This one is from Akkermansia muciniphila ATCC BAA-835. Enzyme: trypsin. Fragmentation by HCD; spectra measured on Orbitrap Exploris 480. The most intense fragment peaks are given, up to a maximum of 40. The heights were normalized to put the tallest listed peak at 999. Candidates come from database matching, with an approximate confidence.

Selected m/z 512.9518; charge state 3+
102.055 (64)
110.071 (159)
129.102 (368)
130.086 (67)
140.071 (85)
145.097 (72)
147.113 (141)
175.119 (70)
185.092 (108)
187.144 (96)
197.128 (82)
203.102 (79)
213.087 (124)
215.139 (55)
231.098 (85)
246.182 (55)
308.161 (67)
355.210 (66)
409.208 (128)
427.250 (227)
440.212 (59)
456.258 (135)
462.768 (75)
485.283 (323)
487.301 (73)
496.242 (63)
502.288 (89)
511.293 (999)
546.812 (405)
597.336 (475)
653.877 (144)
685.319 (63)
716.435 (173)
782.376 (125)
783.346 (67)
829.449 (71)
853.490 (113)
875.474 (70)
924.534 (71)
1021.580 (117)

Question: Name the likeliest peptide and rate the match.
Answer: ETITAPAHGDGKLVK (prob. 0.99)

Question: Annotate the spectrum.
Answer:
a1 102.055
imm(H) 110.071
y1-H2O 129.102
y1-NH3 130.086
y1 147.113
internal TI-CO 187.144
internal TI-H2O 197.128
a2 203.102
b2-H2O 213.087
internal TI 215.139
b2 231.098
y2 246.182
y8²⁺ 427.250
y9²⁺ 462.768
y10-H2O²⁺ 502.288
y10²⁺ 511.293
y11²⁺ 546.812
y12²⁺ 597.336
y13²⁺ 653.877
y7 716.435
y8 853.490
y9 924.534
y10 1021.580

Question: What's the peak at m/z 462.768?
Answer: The ion y9²⁺ accounts for m/z 462.768: the last 9 residues (AHGDGKLVK), charge 2+.

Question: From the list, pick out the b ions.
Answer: b2.